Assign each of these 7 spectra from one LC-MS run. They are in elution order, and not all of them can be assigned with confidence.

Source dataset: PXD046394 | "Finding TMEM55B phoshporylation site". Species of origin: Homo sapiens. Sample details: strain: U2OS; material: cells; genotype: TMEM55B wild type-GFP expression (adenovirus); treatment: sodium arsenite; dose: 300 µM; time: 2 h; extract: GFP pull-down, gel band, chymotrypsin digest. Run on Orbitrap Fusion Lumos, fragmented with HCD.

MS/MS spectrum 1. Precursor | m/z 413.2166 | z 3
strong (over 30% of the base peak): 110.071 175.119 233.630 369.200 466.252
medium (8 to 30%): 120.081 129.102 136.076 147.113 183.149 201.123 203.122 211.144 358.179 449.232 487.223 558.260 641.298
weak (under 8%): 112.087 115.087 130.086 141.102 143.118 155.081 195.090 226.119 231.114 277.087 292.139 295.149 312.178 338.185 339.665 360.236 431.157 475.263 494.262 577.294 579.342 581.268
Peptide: PLM[+15.9949]EATLPGHR (0.99)
Ions assigned: y1 175.119 | y2 312.178 | y3 369.200 | y4 466.252 | y4 2+ 233.630 | y5 579.342 | b2 211.144 | b3 358.179 | b4 487.223 | b5 558.260 | y2-NH3 295.149 | b5-CH4SO 494.262 | b6-H2O 641.298 | a2 183.149 | internal PG 155.081 | internal GH 195.090 | internal M[+15.9949]E 277.087 | internal PGH 292.139 | H immonium 110.071 | R-NH3 immonium 112.087

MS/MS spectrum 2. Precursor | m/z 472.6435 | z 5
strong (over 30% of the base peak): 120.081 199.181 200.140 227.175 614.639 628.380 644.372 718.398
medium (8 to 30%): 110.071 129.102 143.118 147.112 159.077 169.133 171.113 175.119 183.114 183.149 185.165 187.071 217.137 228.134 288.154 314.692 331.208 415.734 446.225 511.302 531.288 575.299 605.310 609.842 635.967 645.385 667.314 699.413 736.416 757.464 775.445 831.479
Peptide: no confident match

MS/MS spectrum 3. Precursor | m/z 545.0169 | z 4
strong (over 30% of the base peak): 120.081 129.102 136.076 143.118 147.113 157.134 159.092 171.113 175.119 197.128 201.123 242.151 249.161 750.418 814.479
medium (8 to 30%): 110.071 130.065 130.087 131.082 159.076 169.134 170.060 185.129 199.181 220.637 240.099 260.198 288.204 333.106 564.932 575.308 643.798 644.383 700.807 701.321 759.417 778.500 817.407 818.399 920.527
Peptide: IAWPPPTELGSSGSALEEGIK plus a calcium ion in place of two protons (+37.947 Da), site not determined (0.40); anything else (0.60)
Ions assigned: y1 147.113 | y2 260.198 | y5 575.308 | y7 759.417 | b2 185.129 | y1-H2O 129.102 | y1-NH3 130.087 | a2 157.134 | W immonium 159.092

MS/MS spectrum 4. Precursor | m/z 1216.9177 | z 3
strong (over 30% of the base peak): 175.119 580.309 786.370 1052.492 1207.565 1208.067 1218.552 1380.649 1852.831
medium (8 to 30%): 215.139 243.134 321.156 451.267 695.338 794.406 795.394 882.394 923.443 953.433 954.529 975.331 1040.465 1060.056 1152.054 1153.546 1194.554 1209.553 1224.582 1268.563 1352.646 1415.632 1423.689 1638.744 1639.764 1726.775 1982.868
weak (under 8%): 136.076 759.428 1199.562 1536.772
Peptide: SLAETKPQVPSC[+57.0215]QEEEDLALAQALSASEAEYQR (0.90)
Ions assigned: y1 175.119 | y7 882.394 | y8 953.433 | y9 1040.465 | y10 1153.546 | y11 1224.582 | y12 1352.646 | y13 1423.689 | y14 1536.772 | b9 954.529 | y11-NH3 1207.565 | y15-H2O 2+ 795.394 | Y immonium 136.076

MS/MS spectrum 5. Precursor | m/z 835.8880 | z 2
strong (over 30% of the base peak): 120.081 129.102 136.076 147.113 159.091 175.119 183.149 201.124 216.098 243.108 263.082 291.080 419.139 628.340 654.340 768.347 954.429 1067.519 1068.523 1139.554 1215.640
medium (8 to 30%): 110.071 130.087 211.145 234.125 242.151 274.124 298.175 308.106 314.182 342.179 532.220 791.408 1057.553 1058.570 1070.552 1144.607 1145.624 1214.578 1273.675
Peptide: C[+39.9949]FQLADDALPHC[+57.0215]IK (0.40); anything else (0.60)
Ions assigned: y1 147.113 | y5 654.340 | y9 1068.523 | y10 1139.554 | b2 291.080 | b3 419.139 | b4 532.220 | y1-H2O 129.102 | y1-NH3 130.087 | a2 263.082 | H immonium 110.071 | F immonium 120.081

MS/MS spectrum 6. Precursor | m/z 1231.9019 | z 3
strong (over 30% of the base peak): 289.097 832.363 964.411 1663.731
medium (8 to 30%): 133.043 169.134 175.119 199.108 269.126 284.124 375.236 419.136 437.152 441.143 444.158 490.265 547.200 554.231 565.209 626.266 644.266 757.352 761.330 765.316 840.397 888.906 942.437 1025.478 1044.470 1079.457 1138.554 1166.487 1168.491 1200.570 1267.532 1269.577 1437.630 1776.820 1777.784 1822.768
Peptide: EFC[+57.0215]QPVPAC[+57.0215]DSILGQTLLPEGLTSDAQC[+57.0215]DDSLR isolated at M+1 (0.90)
Ions assigned: y1 175.119 | y3 375.236 | y4 490.265 | y6 765.316 | y8 964.411 | y9 1079.457 | y10 1166.487 | y11 1267.532 | y13 1437.630 | y15 1663.731 | y15 2+ 832.363 | y16 1776.820 | y16 2+ 888.906 | b3 437.152 | b4 565.209 | b6 761.330 | b3-H2O 419.136 | b4-H2O 547.200 | internal PEG 284.124 | internal C[+57.0215]Q 289.097 | internal PAC[+57.0215]D 444.158 | C(cam) immonium 133.043

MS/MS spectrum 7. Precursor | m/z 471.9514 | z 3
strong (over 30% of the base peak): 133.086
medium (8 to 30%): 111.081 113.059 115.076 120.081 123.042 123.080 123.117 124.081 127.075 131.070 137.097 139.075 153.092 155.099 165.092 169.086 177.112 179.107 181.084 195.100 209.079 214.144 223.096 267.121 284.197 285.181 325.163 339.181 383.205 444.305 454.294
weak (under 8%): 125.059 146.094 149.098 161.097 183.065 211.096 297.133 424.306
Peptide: unknown